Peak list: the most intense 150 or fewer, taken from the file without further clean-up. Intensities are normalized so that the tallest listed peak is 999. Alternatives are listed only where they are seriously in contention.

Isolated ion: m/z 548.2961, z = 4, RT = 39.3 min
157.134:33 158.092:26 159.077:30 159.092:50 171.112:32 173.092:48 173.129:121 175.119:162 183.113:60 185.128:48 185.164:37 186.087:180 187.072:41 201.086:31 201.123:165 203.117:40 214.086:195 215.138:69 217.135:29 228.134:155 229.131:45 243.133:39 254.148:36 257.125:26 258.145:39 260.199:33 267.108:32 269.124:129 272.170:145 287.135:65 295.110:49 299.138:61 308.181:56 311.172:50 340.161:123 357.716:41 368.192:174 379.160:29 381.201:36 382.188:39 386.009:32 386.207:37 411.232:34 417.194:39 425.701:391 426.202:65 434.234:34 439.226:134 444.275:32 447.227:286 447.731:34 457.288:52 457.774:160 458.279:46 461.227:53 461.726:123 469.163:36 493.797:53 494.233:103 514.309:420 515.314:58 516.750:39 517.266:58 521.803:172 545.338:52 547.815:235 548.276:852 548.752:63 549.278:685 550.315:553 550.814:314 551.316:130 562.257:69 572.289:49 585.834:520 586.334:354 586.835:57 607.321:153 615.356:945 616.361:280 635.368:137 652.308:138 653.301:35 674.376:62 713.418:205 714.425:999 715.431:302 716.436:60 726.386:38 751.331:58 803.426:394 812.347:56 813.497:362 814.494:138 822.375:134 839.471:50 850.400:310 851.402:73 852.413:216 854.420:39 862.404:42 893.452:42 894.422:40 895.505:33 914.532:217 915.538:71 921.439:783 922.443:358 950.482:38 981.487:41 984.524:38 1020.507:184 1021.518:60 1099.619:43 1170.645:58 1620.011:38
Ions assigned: y1-NH3 = 158.092; int. TG = 159.077; int. AV = 171.112; int. AT = 173.092; int. TV-CO = 173.129; y1 = 175.119; int. TV-H2O = 183.113; int. AGG = 186.087; int. DA = 187.072; int. TV = 201.123; b2 = 228.134; int. AGGA = 257.125; int. VTG = 258.145; int. EH = 267.108; y2 = 272.170; int. GGAT = 287.135; y6 2+ = 308.181; y7 2+ = 357.716; b6 2+ = 368.192; b7-NH3 2+ = 417.194; b7 2+ = 425.701; b7 2+ 13C = 426.202; y4 = 457.288; y9 2+ = 457.774; y9 2+ 13C = 458.279; b8 2+ = 461.227; b4 = 494.233; y5 = 514.309; y5 13C = 515.314; y11 2+ = 521.803; y12 2+ = 550.315; y12 2+ 13C = 550.814; y12 2+ 13C2 = 551.316; y13 2+ = 585.834; y13 2+ 13C = 586.334; y13 2+ 13C2 = 586.835; b5 = 607.321; y6 = 615.356; y6 13C = 616.361; y14 2+ = 635.368; y7 = 714.425; y7 13C = 715.431; y7 13C2 = 716.436; y8 = 813.497; y8 13C = 814.494; b7 = 850.400; b7 13C = 851.402; a8 = 893.452; y9 = 914.532; y9 13C = 915.538; b8 = 921.439; b8 13C = 922.443; b9 = 1020.507; b9 13C = 1021.518; y12 = 1099.619; y13 = 1170.645
Best hit: VQEHIQDAVAGGATVVTGGKPR (99%)
Mods: none
Chemical formula: C93H156N30O31
Monoisotopic mass: 2189.1553 Da
Error: +0.0 ppm
Intensity explained: 65%
Backbone bonds with an ion: 17 of 21
Protein match: Succinate semialdehyde dehydrogenase (Pden_2257, A1B4A5)
Location: 350-371
Order not fixed by the main ion series: V1-Q2, E3-H4, G12-A13, G19-K20

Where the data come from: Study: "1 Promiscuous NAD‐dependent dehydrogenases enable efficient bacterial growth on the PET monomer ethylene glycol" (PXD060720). Taxonomy: Paracoccus denitrificans SD1. Sample details: material: cells. Digestion enzyme: trypsin. Mass spectrometer Orbitrap Exploris 480, fragmentation HCD.